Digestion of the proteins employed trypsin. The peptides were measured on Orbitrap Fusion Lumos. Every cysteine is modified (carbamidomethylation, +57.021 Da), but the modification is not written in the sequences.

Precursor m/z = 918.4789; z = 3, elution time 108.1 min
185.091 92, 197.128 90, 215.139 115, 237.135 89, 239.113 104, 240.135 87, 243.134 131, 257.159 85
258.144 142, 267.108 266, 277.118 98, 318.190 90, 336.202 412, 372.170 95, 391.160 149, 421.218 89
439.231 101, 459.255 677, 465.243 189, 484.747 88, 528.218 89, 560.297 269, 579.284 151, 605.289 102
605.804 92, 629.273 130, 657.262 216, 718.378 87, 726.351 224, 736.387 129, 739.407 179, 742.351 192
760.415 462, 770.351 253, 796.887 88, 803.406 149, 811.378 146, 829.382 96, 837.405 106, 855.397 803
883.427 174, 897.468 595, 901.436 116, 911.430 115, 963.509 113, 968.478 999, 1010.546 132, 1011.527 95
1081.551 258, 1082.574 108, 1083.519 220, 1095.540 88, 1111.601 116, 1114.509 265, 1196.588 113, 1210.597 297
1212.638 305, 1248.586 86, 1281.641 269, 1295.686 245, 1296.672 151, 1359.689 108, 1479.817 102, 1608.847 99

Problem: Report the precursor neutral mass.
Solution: 2752.415 Da = 3 × (m/z − 1.00728).

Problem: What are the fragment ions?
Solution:
y4+ 459.255
y5+ +T 560.297
y7+ +SI 760.415
y8+ +H 897.468
y9+ +I 1010.546
y10+ +T 1111.601
y11+ +T 1212.638
y12+ +M(+15.99) 1359.689
b3+ +VVH 336.202
b4+ +E 465.243
b5+ +N 579.284
b6+ +F 726.351
b7+ +E 855.397
b8+ +I 968.478
b8++ 484.747
b9+ +I 1081.551
b10+ +E 1210.597
b10++ 605.804
b11+ +A 1281.641
b21++ 1196.588
y2-H2O+ 257.159
y2-NH3+ 258.144
y12-CH4SO+ 1295.686
y15-CH4SO+ 1608.847
b3-H2O+ 318.190
int(PS) 185.091
int(TI-H2O) 197.128
int(TI) 215.139
int(VH) 237.135
int(HE-CO) 239.113
int(EI) 243.134
int(HE) 267.108
int(FE) 277.118
int(ENF) 391.160
int(HENF) 528.218

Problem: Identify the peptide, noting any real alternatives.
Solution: VVHENFEIIEALM(+15.99)TTIHSITPSQK - 99%